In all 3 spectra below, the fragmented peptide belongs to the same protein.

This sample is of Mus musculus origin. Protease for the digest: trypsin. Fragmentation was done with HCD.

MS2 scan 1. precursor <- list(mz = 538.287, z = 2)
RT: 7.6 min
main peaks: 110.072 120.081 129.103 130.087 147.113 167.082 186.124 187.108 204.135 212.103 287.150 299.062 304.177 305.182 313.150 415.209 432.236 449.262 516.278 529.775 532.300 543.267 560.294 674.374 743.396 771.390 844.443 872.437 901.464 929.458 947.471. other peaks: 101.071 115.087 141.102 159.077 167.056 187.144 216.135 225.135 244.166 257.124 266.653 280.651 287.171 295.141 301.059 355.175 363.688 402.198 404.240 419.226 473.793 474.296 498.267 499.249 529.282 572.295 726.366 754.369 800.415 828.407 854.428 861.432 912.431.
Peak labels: 101.071 [imm. Q] | 120.081 [imm. F] | 129.103 [y1-18] | 130.087 [y1-17] | 147.113 [y1] | 159.077 [internal TG] | 186.124 [y2-18] | 187.108 [y2-17] | 204.135 [y2] | 212.103 [internal PN] | 257.124 [internal QQ] | 280.651 [b4^2+] | 287.150 [b2-17] | 287.171 [y3-18] | 295.141 [internal PNT-18] | 304.177 [b2] | 305.182 [y3] | 313.150 [internal PNT] | 402.198 [y4-17] | 404.240 [a3] | 415.209 [b3-17] | 419.226 [y4] | 432.236 [b3] | 498.267 [y5-18] | 499.249 [y5-17] | 516.278 [y5] | 529.282 [precursor-18^2+] | 529.775 [precursor-17^2+] | 532.300 [a4] | 543.267 [b4-17] | 560.294 [b4] | 743.396 [a6] | 754.369 [b6-17] | 771.390 [b6] | 844.443 [a7] | 854.428 [b7-18] | 872.437 [b7] | 901.464 [a8] | 912.431 [b8-17] | 929.458 [b8]
What it could be:
1. FRQQPNTGK: 99%

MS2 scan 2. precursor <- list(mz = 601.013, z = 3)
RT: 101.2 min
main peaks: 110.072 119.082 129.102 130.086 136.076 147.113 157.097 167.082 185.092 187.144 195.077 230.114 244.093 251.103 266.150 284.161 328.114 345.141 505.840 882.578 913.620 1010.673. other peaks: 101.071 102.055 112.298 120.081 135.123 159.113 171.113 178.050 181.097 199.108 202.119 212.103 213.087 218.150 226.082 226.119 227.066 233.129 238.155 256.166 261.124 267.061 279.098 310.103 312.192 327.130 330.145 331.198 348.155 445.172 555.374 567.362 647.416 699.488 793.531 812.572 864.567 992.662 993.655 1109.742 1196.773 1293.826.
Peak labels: 101.071 [imm. Q] | 129.102 [y1-18] | 130.086 [y1-17] | 136.076 [imm. Y] | 147.113 [y1] | 157.097 [internal PS-28] | 167.082 [internal PS-18] | 171.113 [internal PT-28] | 181.097 [internal PT-18] | 185.092 [internal PS] | 199.108 [internal PT] | 202.119 [a2] | 212.103 [b2-18] | 213.087 [b2-17] | 218.150 [y2] | 230.114 [b2] | 233.129 [internal YP-28] | 244.093 [internal QD] | 251.103 [internal DY-28] | 261.124 [internal YP] | 266.150 [internal PSV-18] | 279.098 [internal DY] | 284.161 [internal PSV] | 312.192 [internal PTL] | 327.130 [b3-18] | 328.114 [b3-17] | 330.145 [internal YPS-18] | 345.141 [b3] | 348.155 [internal YPS] | 505.840 [y9^2+] | 555.374 [y10^2+] | 567.362 [internal PTLVR] | 647.416 [y12^2+] | 699.488 [y6] | 812.572 [y7] | 913.620 [y8] | 992.662 [y9-18] | 993.655 [y9-17] | 1010.673 [y9] | 1109.742 [y10] | 1196.773 [y11] | 1293.826 [y12]
What it could be:
1. TQDYPSVPTLVRLLAK: 99%

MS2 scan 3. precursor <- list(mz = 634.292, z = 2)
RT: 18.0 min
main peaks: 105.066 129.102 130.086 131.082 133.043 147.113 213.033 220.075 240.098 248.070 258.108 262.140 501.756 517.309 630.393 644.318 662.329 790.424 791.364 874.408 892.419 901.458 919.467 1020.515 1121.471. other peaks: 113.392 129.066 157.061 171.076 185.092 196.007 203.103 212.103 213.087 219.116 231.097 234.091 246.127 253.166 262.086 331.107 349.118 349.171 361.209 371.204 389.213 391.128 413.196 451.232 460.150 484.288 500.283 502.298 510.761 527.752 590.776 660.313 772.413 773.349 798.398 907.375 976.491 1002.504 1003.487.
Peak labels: 129.102 [y1-18] | 130.086 [y1-17] | 133.043 [imm. C(cam)] | 147.113 [y1] | 203.103 [internal TE-28] | 213.087 [internal TE-18] | 220.075 [a2] | 231.097 [internal TE] | 234.091 [internal C(cam)T-28] | 248.070 [b2] | 262.086 [internal C(cam)T] | 262.140 [y2] | 331.107 [b3-18] | 349.118 [b3] | 361.209 [y3] | 371.204 [internal RVD] | 391.128 [internal C(cam)TE] | 451.232 [y7-18^2+] | 460.150 [b4-18] | 484.288 [internal IRVD] | 500.283 [y4-17] | 501.756 [y8-18^2+] | 510.761 [y8^2+] | 517.309 [y4] | 590.776 [y9^2+] | 630.393 [y5] | 772.413 [y6-18] | 790.424 [y6] | 901.458 [y7-18] | 907.375 [b7] | 919.467 [y7] | 1002.504 [y8-18] | 1003.487 [y8-17] | 1020.515 [y8] | 1121.471 [b9]
What it could be:
1. SC(cam)TEC(cam)IRVDK: 99%

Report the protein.
Integrin beta-4 (Itgb4, A2A863).